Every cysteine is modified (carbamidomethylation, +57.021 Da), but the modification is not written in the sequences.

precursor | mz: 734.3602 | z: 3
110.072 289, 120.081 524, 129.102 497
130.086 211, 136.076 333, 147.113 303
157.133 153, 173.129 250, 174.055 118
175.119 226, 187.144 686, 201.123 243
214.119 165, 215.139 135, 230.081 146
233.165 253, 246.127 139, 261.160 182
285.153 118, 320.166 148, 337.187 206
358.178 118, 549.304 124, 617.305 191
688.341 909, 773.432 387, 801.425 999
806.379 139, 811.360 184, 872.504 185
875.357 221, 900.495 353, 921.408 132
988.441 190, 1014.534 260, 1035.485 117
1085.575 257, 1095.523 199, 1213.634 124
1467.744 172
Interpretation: YRPAEAIVNAQIDM[+15.9949]FEW[+3.9949]K
Conf.: 90%
Formula: C99H149N25O30S | Calculated monoisotopic mass: 2200.0623 Da | Matched intensity: 63% | Bond coverage: 10 of 17 | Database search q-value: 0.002 | Neutral mass: 2200.059 Da | Order not shown by the fragments: Y1-E5, D13-E16
Interpreted peaks: b7 (801.425); b6 (688.341); F immonium (120.081); y1-H2O (129.102); a7 (773.432); b8 (900.495); Y immonium (136.076); y1 (147.113); b9 (1014.534); b10 (1085.575); y6 (875.357); y1-NH3 (130.086); y2 (337.187); b5 (617.305); y7 (988.441); a8 (872.504); y6-CH4SO (811.360); int(VN) (214.119); b11 (1213.634); int(VNA) (285.153)

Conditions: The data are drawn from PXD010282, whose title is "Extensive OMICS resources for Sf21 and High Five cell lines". Species listed for the study: Spodoptera frugiperda and Trichoplusia ni. Sample conditions: strain: Sf21; material: cells; extract: tryptic peptides, high pH reversed-phase prefractionated; method: MaxQuant Andromeda peak list, HCD FTMS. enzyme=trypsin. Processing: isotope clusters collapsed and converted to charge 1; other peaks left as measured.